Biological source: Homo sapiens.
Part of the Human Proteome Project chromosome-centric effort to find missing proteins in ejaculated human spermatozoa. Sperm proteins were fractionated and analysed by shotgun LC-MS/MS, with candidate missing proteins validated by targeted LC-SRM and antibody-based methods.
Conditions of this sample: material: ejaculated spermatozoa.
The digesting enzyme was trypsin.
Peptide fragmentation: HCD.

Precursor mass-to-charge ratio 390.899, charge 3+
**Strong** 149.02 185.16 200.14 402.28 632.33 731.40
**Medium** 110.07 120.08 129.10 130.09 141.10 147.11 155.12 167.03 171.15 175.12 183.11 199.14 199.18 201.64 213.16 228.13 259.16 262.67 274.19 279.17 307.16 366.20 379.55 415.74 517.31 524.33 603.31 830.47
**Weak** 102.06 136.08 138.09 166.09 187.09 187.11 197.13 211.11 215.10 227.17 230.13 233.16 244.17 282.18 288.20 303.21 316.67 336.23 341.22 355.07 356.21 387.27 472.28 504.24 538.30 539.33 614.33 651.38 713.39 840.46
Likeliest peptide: NLIVVDDVRK
Certainty: high, 99%
Precursor neutral mass: 1169.675 Da
Fragment annotation:
200.14: a2
731.40: y6
185.16: internal-IV-CO
632.33: y5
402.28: y3
171.15: internal-VV-CO
366.20: y6++
201.64: y3++
415.74: y7++
213.16: internal-IV
129.10: y1-H2O
517.31: y4
228.13: b2
830.47: y7
147.11: y1
199.14: internal-VV
199.18: internal-LI-CO
259.16: y4++
130.09: y1-NH3
316.67: y5++
303.21: y2
341.22: b3
227.17: internal-LI
472.28: y8++
187.11: internal-VD-CO
614.33: y5-H2O
211.11: b2-NH3
713.39: y6-H2O
215.10: internal-VD